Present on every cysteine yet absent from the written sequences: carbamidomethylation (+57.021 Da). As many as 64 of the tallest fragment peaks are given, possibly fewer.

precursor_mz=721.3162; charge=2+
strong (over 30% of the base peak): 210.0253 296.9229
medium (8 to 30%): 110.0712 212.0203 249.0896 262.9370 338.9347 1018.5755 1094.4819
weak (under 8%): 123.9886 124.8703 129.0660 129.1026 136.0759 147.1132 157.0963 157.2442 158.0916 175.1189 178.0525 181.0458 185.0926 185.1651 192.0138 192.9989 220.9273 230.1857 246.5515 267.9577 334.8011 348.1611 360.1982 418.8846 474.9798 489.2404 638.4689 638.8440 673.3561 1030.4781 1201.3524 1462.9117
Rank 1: M[Oxidation]TVCNM[Oxidation]AIEGGAR
Confidence: very high, 99%
Modified residues: oxidation on M1 and oxidation on M6
Elemental formula: C55H96N18O21S3
Precursor mass error: +1.3 ppm
From protein: 3-isopropylmalate dehydratase large subunit (leuC, Q31LZ1)
Species: Synechococcus elongatus
Neutral mass: 1440.618 Da
Order not shown by the fragments: M1-T2, C4-M6, A7-I8, G10-A12
Explained peaks:
| m/z | ion |
|---|---|
| 158.0916 | y1-17 |
| 175.1189 | y1 |
| 185.0926 | b2-64 |
| 249.0896 | b2 |
| 348.1611 | b3 |
| 360.1982 | y4 |
| 489.2404 | y5 |
| 673.3561 | y7 |
| 1030.4781 | y10-64 |

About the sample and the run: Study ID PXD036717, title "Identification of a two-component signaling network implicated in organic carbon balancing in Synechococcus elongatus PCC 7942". Material from Synechococcus elongatus PCC 7942 = FACHB-805 was analysed. APEX2 proximity labeling with biotin phenol and H2O2, streptavidin enrichment, SDS-PAGE, in-gel trypsin digestion; nanoLC C18 with Easy-nLC 1000, Q Exactive, top-15 DDA with HCD. Sample details: strain: PCC 7942; material: cells; genotype: sucrose export strain (CscB-SPS); extract: streptavidin-enriched biotinylated proteins; comparison: NblS-APEX2 bait versus parent strain without fusion. Digested with trypsin. The peptides were measured on Q Exactive. These are deconvoluted peaks, so an ion of higher charge, the precursor included, can appear at its 1+ m/z.